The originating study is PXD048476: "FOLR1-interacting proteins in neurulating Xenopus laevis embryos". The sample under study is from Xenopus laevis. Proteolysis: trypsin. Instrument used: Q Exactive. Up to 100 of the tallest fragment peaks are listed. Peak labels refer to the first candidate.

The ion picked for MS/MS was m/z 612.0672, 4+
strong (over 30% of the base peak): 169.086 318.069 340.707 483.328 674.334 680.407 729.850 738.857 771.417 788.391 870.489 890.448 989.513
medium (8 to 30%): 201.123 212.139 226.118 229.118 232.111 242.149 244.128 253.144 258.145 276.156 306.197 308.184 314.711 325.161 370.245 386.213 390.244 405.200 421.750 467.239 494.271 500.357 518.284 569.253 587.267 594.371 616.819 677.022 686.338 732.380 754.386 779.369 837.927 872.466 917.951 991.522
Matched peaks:
ion	m/z
y2 +EK	276.156
y3 +E	405.200
y4 +L	518.284
y6 +DV	732.380
y8 +GT	890.448
y9 +V	989.513
y11 2+ +DK	616.819
y12 2+ +D	674.334
y13 2+ +E	738.857
y14 2+ +V	788.391
y15 2+ +V	837.927
y16 2+ +C[Carbamidomethyl]	917.951
b3 +KLQ	370.245
b4 +I	483.328
b5 2+ +Q	306.197
b6 +C[Carbamidomethyl]	771.417
b6 2+	386.213
b7 +V	870.489
y2-H2O	258.145
y13-H2O 2+	729.850
b6-NH3	754.386
internal VE-CO	201.123
internal VE	229.118
internal LQ	242.149
internal DK	244.128
Best candidate: KLQIQC[Carbamidomethyl]VVEDDKVGTDVLEEK
Chance of being right: 99%
Close rivals: none found
Modified residues: carbamidomethylation on C6; Theoretical neutral mass: 2444.2469 Da; Mass error: -2.9 ppm; Order not fixed by the main ion series: K1-Q3, D11-K12, G14-T15, D16-V17, E20-K21